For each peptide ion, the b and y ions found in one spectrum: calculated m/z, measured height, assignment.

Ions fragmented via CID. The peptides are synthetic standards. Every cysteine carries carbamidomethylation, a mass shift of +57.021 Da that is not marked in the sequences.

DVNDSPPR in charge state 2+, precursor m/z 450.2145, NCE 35
175.119 70 y1;
215.103 218 b2;
272.172 128 y2;
286.145 19 y5^2;
329.146 174 b3;
369.224 1000 y3;
444.173 183 b4;
456.257 330 y4;
531.205 229 b5;
571.283 237 y5;
628.257 77 b6;
685.326 427 y6;
725.310 24 b7

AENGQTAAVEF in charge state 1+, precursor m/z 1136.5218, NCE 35
372.151 14 b4;
394.197 30 y3;
465.234 25 y4;
500.210 80 b5;
536.271 11 y5;
601.258 74 b6;
637.319 215 y6;
672.295 144 b7;
743.332 253 b8;
765.378 39 y7;
822.399 34 y8;
842.400 1000 b9;
936.442 273 y9;
971.443 794 b10;
1065.485 8 y10

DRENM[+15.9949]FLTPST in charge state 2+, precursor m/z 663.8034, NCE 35
207.098 9 y2;
272.135 6 b2;
304.150 377 y3;
401.178 3 b3;
405.166 233 b6^2;
405.198 233 y4;
461.708 4 b7^2;
512.232 32 b8^2;
515.221 12 b4;
518.282 16 y5;
560.758 30 b9^2;
604.274 155 b10^2;
606.290 91 y10^2;
665.350 1 y6;
809.325 137 b6;
812.386 22 y7;
922.409 406 b7;
926.429 18 y8;
1023.456 1000 b8;
1055.471 3 y9;
1120.509 3 b9;
1207.541 3 b10;
1211.573 1 y10

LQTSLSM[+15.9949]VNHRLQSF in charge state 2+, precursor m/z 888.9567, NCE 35
253.118 4 y2;
343.198 24 b3;
381.177 18 y3;
430.230 12 b4;
451.236 9 y7^2;
494.261 21 y4;
500.770 13 y8^2;
543.314 36 b5;
564.279 8 b10^2;
574.287 22 y9^2;
617.803 51 y10^2;
630.346 24 b6;
642.330 224 b11^2;
650.362 460 y5;
674.346 48 y11^2;
698.872 152 b12^2;
717.862 135 y12^2;
762.901 1000 b13^2;
768.385 512 y13^2;
777.381 42 b7;
787.421 412 y6;
806.417 439 b14^2;
832.415 64 y14^2;
876.450 38 b8;
901.464 549 y7;
990.492 40 b9;
1000.532 236 y8;
1127.551 209 b10;
1147.568 126 y9;
1234.600 370 y10;
1283.652 263 b11;
1347.684 63 y11;
1396.737 95 b12;
1434.716 61 y12;
1535.763 91 y13

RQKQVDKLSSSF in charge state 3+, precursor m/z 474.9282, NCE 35
143.087 2 b2^2;
166.086 349 y1;
207.135 54 b3^2;
253.118 255 y2;
271.164 67 b4^2;
285.167 113 b2;
320.698 154 b5^2;
334.684 4 y6^2;
340.150 24 y3;
378.212 138 b6^2;
392.198 23 y7^2;
413.262 575 b3;
427.182 116 y4;
441.732 43 y8^2;
442.259 174 b7^2;
498.801 202 b8^2;
505.761 33 y9^2;
540.266 58 y5;
541.320 100 b4;
542.317 377 b9^2;
569.809 28 y10^2;
585.833 546 b10^2;
629.349 1000 b11^2;
633.838 19 y11^2;
640.389 51 b5;
668.361 130 y6;
755.416 83 b6;
783.388 276 y7;
882.457 173 y8;
883.511 85 b7;
996.595 8 b8;
1010.515 9 y9;
1083.627 2 b9;
1138.610 1 y10;
1170.659 1 b10

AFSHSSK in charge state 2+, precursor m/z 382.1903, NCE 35
147.113 55 y1;
219.113 223 b2;
222.106 1 b4^2;
229.622 11 y4^2;
234.145 28 y2;
273.138 96 y5^2;
306.145 43 b3;
309.138 6 b6^2;
321.177 90 y3;
346.672 396 y6^2;
443.204 26 b4;
458.236 107 y4;
530.236 30 b5;
545.268 1000 y5;
617.268 51 b6;
692.336 50 y6

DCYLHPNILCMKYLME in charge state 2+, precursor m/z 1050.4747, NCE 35
439.128 157 b3;
507.229 26 b8^2;
544.253 5 y8^2;
552.212 100 b4;
555.248 45 y4;
563.771 26 b9^2;
643.786 28 b10^2;
683.343 106 y5;
689.271 675 b5;
706.343 22 y11^2;
709.307 26 b11^2;
773.354 108 b12^2;
774.872 108 y12^2;
786.324 27 b6;
814.384 106 y6;
831.414 72 y13^2;
854.886 703 b13^2;
900.367 77 b7;
911.428 1000 b14^2;
974.414 177 y7;
976.948 473 b15^2;
992.961 699 y15^2;
1013.451 399 b8;
1087.498 135 y8;
1126.535 588 b9;
1200.583 25 y9;
1286.566 291 b10;
1314.625 50 y10;
1411.678 972 y11;
1417.606 524 b11;
1545.701 252 b12;
1548.737 177 y12;
1661.821 10 y13;
1708.764 10 b13;
1821.849 8 b14;
1824.885 7 y14

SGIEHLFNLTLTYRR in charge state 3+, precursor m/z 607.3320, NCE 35
175.119 11 y1;
247.645 6 y3^2;
258.145 46 b3;
298.169 18 y4^2;
319.169 6 b6^2;
331.220 16 y2;
354.711 35 y5^2;
387.187 22 b4;
405.235 45 y6^2;
494.283 76 y3;
506.267 57 b9^2;
518.799 82 y8^2;
524.246 140 b5;
556.790 74 b10^2;
592.333 667 y9^2;
613.332 4 b11^2;
637.330 98 b6;
648.875 585 y10^2;
708.415 131 y5;
717.404 1000 y11^2;
745.388 17 b13^2;
781.926 907 y12^2;
784.399 46 b7;
809.463 299 y6;
823.438 114 b14^2;
838.468 113 y13^2;
866.978 29 y14^2;
898.442 25 b8;
922.547 48 y7;
1011.526 15 b9;
1036.590 2 y8;
1112.573 9 b10;
1296.742 4 y10

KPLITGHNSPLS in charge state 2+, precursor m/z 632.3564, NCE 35
219.134 14 y2;
226.155 40 b2;
316.187 120 y3;
339.239 26 b3;
356.175 5 y7^2;
374.229 4 b7^2;
403.219 40 y4;
431.251 15 b8^2;
452.323 96 b4;
463.241 13 y9^2;
474.767 64 b9^2;
517.262 26 y5;
523.293 204 b10^2;
553.371 39 b5;
568.309 135 y11^2;
579.835 1000 b11^2;
610.392 64 b6;
654.321 21 y6;
711.342 47 y7;
747.451 52 b7;
812.390 114 y8;
861.494 72 b8;
925.474 46 y9;
948.526 299 b9;
1038.558 104 y10;
1045.579 12 b10;
1135.611 253 y11;
1158.663 5 b11

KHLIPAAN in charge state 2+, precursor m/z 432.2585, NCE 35
133.061 95 y1;
204.098 62 y2;
266.161 66 b2;
275.135 12 y3;
295.195 2 b5^2;
330.713 11 b6^2;
366.232 171 b7^2;
368.211 20 y7^2;
372.188 1000 y4;
379.245 247 b3;
485.272 231 y5;
492.329 952 b4;
589.382 17 b5;
598.356 39 y6;
660.419 93 b6;
731.456 357 b7;
735.415 14 y7